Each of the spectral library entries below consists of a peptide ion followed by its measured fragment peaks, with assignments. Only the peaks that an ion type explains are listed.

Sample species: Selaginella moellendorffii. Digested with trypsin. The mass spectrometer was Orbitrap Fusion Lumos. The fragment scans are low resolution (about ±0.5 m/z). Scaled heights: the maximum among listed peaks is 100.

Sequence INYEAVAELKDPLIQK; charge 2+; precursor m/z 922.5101
m/z 598.55 I 38 = y5,
m/z 599.48 I 8 = y5 isotope,
m/z 696.64 I 5 = y6-NH3,
m/z 841.72 I 8 = y7,
m/z 873.64 I 8 = b8-NH3,
m/z 874.55 I 5 = b8-NH3 isotope,
m/z 954.79 I 9 = y8,
m/z 1003.83 I 15 = b9,
m/z 1004.90 I 7 = b9 isotope,
m/z 1083.99 I 12 = y9,
m/z 1084.85 I 7 = y9 isotope,
m/z 1136.88 I 5 = y10-H2O,
m/z 1154.89 I 17 = y10,
m/z 1155.94 I 6 = y10 isotope,
m/z 1246.88 I 57 = b11,
m/z 1247.91 I 19 = b11 isotope,
m/z 1254.03 I 5 = y11,
m/z 1325.96 I 100 = b12-H2O,
m/z 1326.88 I 46 = b12-H2O isotope,
m/z 1570.15 I 8 = b14
Chance of being right: 99%

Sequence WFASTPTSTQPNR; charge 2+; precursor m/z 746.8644
m/z 306.18 I 8 = a2,
m/z 334.28 I 9 = b2,
m/z 386.35 I 12 = y3,
m/z 405.31 I 12 = b3,
m/z 492.42 I 5 = b4,
m/z 514.45 I 8 = y4,
m/z 565.50 I 7 = a5,
m/z 575.45 I 18 = b5-H2O,
m/z 576.43 I 8 = b5-H2O isotope,
m/z 593.47 I 10 = b5,
m/z 615.43 I 8 = y5,
m/z 685.45 I 7 = y6-NH3,
m/z 702.52 I 5 = y6,
m/z 737.71 I 51 = parent-H2O^2+,
m/z 900.66 I 100 = y8,
m/z 901.71 I 35 = y8 isotope,
m/z 983.67 I 5 = y9-H2O,
m/z 1001.72 I 16 = y9,
m/z 1002.77 I 5 = y9 isotope,
m/z 1088.78 I 24 = y10,
m/z 1089.81 I 13 = y10 isotope,
m/z 1107.85 I 6 = b10,
m/z 1159.76 I 33 = y11,
m/z 1160.79 I 14 = y11 isotope
Chance of being right: 99%